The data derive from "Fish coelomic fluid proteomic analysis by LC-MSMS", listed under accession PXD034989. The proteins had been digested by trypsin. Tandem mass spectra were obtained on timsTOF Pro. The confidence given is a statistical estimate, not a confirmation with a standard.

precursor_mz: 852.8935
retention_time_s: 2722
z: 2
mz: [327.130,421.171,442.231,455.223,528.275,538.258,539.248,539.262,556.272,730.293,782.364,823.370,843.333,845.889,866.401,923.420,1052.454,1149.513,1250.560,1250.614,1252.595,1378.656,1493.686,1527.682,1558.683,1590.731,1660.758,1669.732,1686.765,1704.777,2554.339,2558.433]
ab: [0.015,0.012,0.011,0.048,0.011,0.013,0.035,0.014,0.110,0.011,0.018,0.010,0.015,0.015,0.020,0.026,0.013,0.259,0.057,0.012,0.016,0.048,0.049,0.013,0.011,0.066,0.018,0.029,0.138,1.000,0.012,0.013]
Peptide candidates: {"NPDKTPEGPWC(cam)FTR": "near certain"}
PTMs: carbamidomethylation on C11
Calculated monoisotopic mass: 1703.7726 Da
Precursor error: -0.1 ppm
Intensity explained: 84%
Backbone bonds with an ion: 8 of 13
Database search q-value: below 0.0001
Neutral mass: 1703.772 Da
Order taken from the database: P9-R14
Marked peaks: y6+ (866.401); y7+ (923.420); y8+ (1052.454); y9+ (1149.513); y10+ (1250.560); y11+ (1378.656); y12+ (1493.686); y13+ (1590.731); b3+ (327.130); b4+ (455.223); b5+ (556.272); b7+ (782.364); b5-H2O+ (538.258); b5-NH3+ (539.248); a5+ (528.275); precursor+ (1704.777); PDKT internal (442.231)